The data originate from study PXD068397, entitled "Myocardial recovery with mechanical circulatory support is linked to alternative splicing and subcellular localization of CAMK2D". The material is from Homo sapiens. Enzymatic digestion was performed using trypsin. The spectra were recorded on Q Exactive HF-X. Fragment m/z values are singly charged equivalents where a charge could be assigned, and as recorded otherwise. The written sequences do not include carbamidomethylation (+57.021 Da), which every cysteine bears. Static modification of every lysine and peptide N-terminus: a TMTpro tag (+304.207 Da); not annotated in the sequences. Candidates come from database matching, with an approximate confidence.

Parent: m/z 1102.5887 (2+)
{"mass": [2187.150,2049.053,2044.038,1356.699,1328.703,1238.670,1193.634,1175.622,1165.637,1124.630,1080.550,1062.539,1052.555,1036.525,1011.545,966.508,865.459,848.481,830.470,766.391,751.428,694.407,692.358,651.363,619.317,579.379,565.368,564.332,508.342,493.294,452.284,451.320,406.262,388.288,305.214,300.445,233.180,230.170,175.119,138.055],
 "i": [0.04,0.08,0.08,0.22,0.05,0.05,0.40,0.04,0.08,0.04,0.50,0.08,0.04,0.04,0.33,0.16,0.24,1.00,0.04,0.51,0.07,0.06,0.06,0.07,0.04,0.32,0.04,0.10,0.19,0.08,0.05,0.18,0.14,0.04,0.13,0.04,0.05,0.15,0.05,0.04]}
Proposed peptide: TSASDVTNIYPGDAGK (0.99)
PTMs: only the fixed ones; Calculated mass: 2203.1618 Da; Precursor mass error: +0.5 ppm; Cleavages seen: 15 of 15; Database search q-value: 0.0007; Residues the ladder does not order: none
Peak identities:
* 848.481 = y6
* 766.391 = b5
* 1080.550 = b8
* 1193.634 = b9
* 1011.545 = y7
* 579.379 = y3
* 865.459 = b6
* 1356.699 = b10
* 508.342 = y2
* 451.320 = y1
* 966.508 = b7
* 406.262 = b1
* 305.214 = cleaved tag
* 564.332 = b3
* 1165.637 = a9
* 1062.539 = b8-H2O
* 493.294 = b2
* 651.363 = b4
* 751.428 = y5
* 694.407 = y4
* 1238.670 = y9
* 1328.703 = a10
* 1052.555 = a8
* 830.470 = y6-H2O
* 1175.622 = b9-H2O
* 1124.630 = y8